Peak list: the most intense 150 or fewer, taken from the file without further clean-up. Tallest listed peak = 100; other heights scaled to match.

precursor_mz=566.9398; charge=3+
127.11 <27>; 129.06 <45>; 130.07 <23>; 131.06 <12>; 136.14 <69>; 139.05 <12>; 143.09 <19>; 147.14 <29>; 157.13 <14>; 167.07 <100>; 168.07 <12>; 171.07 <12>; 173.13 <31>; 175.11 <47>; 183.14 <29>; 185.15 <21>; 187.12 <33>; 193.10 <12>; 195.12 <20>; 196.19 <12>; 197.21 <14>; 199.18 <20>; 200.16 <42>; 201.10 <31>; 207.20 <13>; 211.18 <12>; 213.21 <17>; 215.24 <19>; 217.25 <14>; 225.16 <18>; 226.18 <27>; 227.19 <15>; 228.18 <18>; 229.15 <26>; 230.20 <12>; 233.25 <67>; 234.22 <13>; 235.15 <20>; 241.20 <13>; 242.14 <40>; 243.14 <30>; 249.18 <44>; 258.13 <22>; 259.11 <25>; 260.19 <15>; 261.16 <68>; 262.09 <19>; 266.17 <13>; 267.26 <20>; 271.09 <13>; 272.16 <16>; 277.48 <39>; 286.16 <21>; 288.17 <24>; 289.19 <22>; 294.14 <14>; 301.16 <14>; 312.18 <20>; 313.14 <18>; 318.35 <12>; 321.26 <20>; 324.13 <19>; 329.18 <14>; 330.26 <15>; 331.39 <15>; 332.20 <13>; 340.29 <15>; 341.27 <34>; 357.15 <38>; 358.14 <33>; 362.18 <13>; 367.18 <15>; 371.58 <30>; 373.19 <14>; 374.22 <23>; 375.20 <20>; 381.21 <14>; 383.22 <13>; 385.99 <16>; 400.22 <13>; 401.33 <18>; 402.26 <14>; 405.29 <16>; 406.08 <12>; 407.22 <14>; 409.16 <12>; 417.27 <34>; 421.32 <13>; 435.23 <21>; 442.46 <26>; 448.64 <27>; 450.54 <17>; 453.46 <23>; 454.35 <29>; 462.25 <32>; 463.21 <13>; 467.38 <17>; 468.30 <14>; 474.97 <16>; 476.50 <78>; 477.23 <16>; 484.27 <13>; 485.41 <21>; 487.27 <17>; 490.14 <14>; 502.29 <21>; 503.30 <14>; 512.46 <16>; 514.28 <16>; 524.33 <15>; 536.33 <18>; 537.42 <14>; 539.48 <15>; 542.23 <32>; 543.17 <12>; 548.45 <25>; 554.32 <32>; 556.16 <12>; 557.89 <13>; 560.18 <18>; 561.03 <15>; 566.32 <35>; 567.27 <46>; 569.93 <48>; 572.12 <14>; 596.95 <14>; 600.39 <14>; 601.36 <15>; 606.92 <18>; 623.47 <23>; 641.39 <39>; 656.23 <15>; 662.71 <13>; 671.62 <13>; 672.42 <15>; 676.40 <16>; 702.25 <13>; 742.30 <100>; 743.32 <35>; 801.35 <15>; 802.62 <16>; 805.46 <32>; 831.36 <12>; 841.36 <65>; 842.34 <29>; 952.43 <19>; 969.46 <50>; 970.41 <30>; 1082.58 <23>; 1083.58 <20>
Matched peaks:
* 136.14 = immonium Y
* 157.13 = y1-H2O
* 175.11 = y1
* 271.09 = y2-H2O
* 272.16 = y2-NH3
* 289.19 = y2
* 357.15 = b3
* 400.22 = y3-NH3
* 417.27 = y3
* 485.41 = y8 2+
* 542.23 = y9 2+
* 554.32 = y4
* 623.47 = y10 2+
* 641.39 = y5
* 742.30 = y6
* 743.32 = y6 13C
* 841.36 = y7
* 842.34 = y7 13C
* 969.46 = y8
* 970.41 = y8 13C
* 1082.58 = y9
* 1083.58 = y9 13C
Leading candidate: (-nh3)-QMNPYIQVTSHQNR
Conf.: confident, 99%
Other contenders: none in contention
Theoretical neutral mass: 1697.7944 Da
Precursor error: +1.9 ppm
Share of listed intensity explained: 22%
Source protein: Ubiquitin-like modifier-activating enzyme 1 (Uba1, Q02053)
Protein positions: 538-551
Taxon: Mus musculus
Observed mass: 1697.798 Da
Order not shown by the fragments: Q1-N3

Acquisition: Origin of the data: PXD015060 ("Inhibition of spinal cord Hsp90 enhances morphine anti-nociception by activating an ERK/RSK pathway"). The sample was prepared from Mus musculus. Experimental condition: material: spinal cord lysate; extract: SDS-PAGE gel slice, in-gel trypsin digest. Measurements were performed with Orbitrap Fusion Lumos as the instrument. Fragment masses are of low resolution, good to about 0.5 m/z.